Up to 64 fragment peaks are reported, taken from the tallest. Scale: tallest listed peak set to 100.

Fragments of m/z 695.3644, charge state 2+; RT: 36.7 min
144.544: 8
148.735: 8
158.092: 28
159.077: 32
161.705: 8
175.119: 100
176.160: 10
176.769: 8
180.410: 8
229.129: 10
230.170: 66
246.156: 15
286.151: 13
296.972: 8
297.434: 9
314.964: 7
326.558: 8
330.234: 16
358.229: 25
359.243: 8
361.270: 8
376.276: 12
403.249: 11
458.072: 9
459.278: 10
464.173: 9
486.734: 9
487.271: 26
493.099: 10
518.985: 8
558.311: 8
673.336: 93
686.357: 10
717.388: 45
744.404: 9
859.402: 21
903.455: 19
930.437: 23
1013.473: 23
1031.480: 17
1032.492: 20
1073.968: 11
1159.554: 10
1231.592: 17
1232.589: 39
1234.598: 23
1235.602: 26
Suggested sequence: [TMT6plex]-QEADE[Carbamidomethyl]ATLAR
Match probability: 90%
Runners-up: -
Chemical formula: C54[13C]4H97N16[15N]O22; Bonds covered: 9 of 9; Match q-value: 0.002; Neutral mass: 1388.714 Da; Order not shown by the fragments: none
Ion assignments:
| m/z | ion |
|---|---|
| 175.119 | y1 |
| 246.156 | y2 |
| 359.243 | y3 |
| 717.388 | y6 |
| 903.455 | y8 |
| 1032.492 | y9 |
| 358.229 | b1 |
| 487.271 | b2 |
| 558.311 | b3 |
| 673.336 | b4 |
| 859.402 | b5 |
| 930.437 | b6 |
| 1031.480 | b7 |
| 158.092 | y1-NH3 |
| 229.129 | y2-NH3 |
| 1013.473 | b7-H2O |
| 330.234 | a1 |
| 459.278 | a2 |
| 686.357 | p-H2O^2 |
| 230.170 | tag ion |

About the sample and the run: Derived from Mus musculus. Sample conditions: material: spinal cord, Triton X-100 insoluble fraction; extract: 0.5% Triton X-100 insoluble fraction. Protease used: trypsin. Data were collected on Orbitrap Fusion Lumos.